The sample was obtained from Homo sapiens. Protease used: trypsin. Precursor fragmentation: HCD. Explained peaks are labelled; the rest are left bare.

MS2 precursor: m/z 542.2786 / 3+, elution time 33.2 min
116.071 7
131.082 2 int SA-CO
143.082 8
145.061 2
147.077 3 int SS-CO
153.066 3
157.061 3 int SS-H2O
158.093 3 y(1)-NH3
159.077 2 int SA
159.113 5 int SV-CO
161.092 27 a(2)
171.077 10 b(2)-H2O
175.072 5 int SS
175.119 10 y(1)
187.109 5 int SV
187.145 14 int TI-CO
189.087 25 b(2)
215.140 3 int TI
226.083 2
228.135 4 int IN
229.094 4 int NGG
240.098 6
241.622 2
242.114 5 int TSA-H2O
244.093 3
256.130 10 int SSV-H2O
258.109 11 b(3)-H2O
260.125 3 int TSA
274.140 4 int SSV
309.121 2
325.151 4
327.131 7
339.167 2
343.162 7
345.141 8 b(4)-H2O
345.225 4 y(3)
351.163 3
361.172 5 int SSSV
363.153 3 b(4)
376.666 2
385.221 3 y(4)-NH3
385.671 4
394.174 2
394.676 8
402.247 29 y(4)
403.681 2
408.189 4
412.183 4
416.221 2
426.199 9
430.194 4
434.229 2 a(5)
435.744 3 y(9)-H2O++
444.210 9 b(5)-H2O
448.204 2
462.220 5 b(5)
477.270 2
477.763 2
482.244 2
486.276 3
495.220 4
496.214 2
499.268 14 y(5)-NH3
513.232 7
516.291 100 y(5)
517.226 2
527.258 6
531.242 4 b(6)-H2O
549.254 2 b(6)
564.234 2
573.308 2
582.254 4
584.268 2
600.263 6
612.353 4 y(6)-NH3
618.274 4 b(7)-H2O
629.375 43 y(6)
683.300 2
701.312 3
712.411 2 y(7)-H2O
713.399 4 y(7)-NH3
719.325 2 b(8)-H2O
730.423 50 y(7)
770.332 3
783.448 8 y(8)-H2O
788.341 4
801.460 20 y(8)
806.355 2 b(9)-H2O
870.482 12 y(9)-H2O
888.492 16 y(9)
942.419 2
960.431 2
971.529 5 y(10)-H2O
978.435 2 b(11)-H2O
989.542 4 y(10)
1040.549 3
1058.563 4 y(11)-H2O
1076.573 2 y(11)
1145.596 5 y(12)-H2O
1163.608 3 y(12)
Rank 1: TSSSVSSTSATINGGLR
Chance of being right: 99%
Modified residues: none
Theoretical neutral mass: 1623.8064 Da
Mass error: +4.7 ppm
Matched intensity: 77%
Bonds covered: 13 of 16
Source protein: Villin-like protein (VILL, O15195)
Location: 781-797
Measured neutral mass: 1623.814 Da
Order not shown by the fragments: T1-S2, G15-L16